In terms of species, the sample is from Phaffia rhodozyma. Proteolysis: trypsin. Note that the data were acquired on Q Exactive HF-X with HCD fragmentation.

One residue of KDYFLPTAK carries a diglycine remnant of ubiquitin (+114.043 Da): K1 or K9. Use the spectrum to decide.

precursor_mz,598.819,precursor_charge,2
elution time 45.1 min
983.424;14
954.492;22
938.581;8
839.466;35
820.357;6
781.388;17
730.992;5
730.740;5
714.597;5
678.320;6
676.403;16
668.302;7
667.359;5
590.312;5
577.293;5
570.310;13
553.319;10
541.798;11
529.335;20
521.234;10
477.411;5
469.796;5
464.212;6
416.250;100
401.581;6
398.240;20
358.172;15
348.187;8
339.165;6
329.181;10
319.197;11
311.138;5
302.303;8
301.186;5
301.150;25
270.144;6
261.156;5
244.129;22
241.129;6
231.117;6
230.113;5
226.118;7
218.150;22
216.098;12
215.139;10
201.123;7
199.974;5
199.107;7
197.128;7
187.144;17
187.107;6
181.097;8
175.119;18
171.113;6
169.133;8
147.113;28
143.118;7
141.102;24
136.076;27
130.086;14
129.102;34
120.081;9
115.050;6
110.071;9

The ion evidence from y1 at 147.113, y4 at 416.250 and y7 at 839.466 matches a modified K1 and not a modification on K9. K1 is the site: K(+114.04)DYFLPTAK.

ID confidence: near certain
Marked peaks:
- 120.081: immonium F
- 129.102: y1-H2O
- 130.086: y1-NH3
- 136.076: immonium Y
- 147.113: y1
- 171.113: internal PT-CO
- 181.097: internal PT-H2O
- 199.107: internal PT
- 201.123: y2-NH3
- 218.150: y2
- 270.144: internal PTA
- 301.186: y3-H2O
- 311.138: internal YF
- 319.197: y3
- 358.172: b2
- 398.240: y4-H2O
- 416.250: y4
- 521.234: b3
- 529.335: y5
- 668.302: b4
- 676.403: y6
- 781.388: b5
- 839.466: y7
- 954.492: y8